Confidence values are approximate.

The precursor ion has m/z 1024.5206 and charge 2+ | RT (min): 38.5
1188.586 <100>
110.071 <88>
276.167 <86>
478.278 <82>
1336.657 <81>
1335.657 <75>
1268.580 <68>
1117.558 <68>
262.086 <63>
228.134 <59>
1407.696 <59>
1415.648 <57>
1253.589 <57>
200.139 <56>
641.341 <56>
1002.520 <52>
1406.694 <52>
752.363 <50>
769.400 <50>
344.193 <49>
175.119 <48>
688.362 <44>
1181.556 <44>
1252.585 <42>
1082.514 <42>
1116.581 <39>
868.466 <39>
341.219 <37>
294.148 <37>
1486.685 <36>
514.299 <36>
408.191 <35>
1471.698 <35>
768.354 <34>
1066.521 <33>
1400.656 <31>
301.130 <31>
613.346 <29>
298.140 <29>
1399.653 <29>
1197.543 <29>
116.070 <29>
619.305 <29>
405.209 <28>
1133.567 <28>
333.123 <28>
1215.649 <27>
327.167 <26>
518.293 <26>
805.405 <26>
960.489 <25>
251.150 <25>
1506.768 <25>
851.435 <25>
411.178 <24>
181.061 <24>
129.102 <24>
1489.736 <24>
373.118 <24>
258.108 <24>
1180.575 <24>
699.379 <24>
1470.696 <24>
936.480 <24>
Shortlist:
#1 NLLHYQVGVFNGQGINM[Oxidation]K, probability 90%
Mods: oxidation on M17 | Explained intensity: 35% | Bond coverage: 8 of 17 | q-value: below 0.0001 | Measured neutral mass: 2047.027 Da | Residues whose order the peaks leave open: N1-L2, G8-I15, M17-K18
Peak assignments: 110.071 (immonium H), 129.102 (y1-H2O), 200.139 (a2), 228.134 (b2), 294.148 (y2), 341.219 (b3), 344.193 (y3-CH4SO), 408.191 (y3), 478.278 (b4), 514.299 (y5-CH4SO), 613.346 (a5), 641.341 (b5), 699.379 (y7-CH4SO), 769.400 (b6), 851.435 (b7-NH3), 868.466 (b7), 960.489 (y9-CH4SO), 1116.581 (y11-CH4SO), 1180.575 (y11), 1215.649 (y12-CH4SO), 1407.696 (y13), 1506.768 (y14-CH4SO)

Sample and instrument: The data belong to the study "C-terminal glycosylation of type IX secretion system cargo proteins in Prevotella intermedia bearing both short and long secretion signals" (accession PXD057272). The sample derives from Prevotella intermedia ATCC 25611 = DSM 20706. Sample conditions: strain: ATCC 25611; medium: brain-heart infusion and tryptic soy broth with hemin, vitamin K and cysteine; time: 24 h growth. The protein sample was treated with trypsin for digestion. Instrument for these spectra: Orbitrap Fusion Lumos.